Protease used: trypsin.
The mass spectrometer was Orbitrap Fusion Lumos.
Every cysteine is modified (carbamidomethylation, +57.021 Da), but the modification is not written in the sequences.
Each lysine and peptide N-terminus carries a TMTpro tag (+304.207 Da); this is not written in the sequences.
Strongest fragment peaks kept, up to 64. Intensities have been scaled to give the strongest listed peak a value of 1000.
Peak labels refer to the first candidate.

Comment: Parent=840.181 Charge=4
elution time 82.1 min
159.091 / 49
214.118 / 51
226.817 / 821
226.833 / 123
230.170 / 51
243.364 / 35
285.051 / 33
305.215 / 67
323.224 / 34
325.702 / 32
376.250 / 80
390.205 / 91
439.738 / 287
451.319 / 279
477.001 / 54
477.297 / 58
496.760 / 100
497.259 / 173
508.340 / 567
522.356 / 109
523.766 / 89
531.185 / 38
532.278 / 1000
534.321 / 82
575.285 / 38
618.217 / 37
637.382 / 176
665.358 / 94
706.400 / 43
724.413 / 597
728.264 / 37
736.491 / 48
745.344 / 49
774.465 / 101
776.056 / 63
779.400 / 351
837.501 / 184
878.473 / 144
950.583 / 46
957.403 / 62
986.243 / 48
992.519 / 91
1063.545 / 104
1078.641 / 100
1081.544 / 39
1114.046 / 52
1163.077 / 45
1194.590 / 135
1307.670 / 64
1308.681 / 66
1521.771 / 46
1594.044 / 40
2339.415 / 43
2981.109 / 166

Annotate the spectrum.
y1 +K 451.319
y2 +G 508.340
y3 +E 637.382
y4 +S 724.413
y5 +I 837.501
y6 +L 950.583
y8 +GA 1078.641
b1 +A 376.250
b2 +T 477.297
b3 +G 534.321
b4 +M 665.358
b5 +N 779.400
b6 +V 878.473
b7 +N 992.519
b8 +A 1063.545
b9 +M 1194.590
b10 +L 1307.670
y4-H2O 706.400
int NV 214.118
cleaved tag 305.215
b10 M+1 1308.681

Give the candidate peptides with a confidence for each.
{"ATGMNVNAMLSGPM(+15.99)GGDQQVGALISEGK": "99%"}

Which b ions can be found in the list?
b1, b2, b3, b4, b5, b6, b7, b8, b9 and b10.

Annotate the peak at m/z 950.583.
Ion y6 is the peak at m/z 950.583: the last 6 residues (LISEGK), charge 1+.